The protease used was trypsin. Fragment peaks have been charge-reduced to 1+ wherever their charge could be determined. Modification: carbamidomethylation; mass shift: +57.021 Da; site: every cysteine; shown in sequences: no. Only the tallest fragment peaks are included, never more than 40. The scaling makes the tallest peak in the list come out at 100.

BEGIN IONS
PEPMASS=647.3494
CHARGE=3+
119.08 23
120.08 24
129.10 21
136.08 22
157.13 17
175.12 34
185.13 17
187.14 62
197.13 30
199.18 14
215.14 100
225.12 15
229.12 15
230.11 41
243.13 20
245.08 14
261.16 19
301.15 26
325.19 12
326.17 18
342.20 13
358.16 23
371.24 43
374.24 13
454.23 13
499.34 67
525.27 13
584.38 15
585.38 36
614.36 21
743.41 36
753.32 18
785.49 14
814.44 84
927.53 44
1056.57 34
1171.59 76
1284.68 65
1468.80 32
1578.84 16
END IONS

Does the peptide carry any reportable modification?
No modification to report.

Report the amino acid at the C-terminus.
It is arginine (R).

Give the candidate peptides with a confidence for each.
ELTQALLDELAEDKPVR
Probability correct: 99%

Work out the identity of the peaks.
ion	m/z
y_1	175.12
y_3	371.24
y_4	499.34
y_5	614.36
y_6	743.41
y_7	814.44
y_8	927.53
y_9	1056.57
y_10	1171.59
y_11	1284.68
y_13	1468.80
b_2	243.13
y_14-H2O	1578.84
b_2-H2O	225.12
b_3-H2O	326.17
b_4-H2O	454.23
b_5-H2O	525.27
a_2	215.14
int AL-CO	157.13
int AL	185.13
int PV	197.13
int LD	229.12
int TQ	230.11
int DE	245.08
int TQA	301.15
int LDE	358.16

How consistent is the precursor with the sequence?
+0.1 ppm, based on a calculated m/z of 647.3494.

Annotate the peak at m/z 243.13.
It is b_2 at m/z 243.13: the first 2 residues (EL), charge 1+.

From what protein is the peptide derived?
Protein krasavietz (LOC118277949, A0A9R0EQT0, Spodoptera frugiperda), residues 257 to 273 (other genes whose proteins hold it: 1).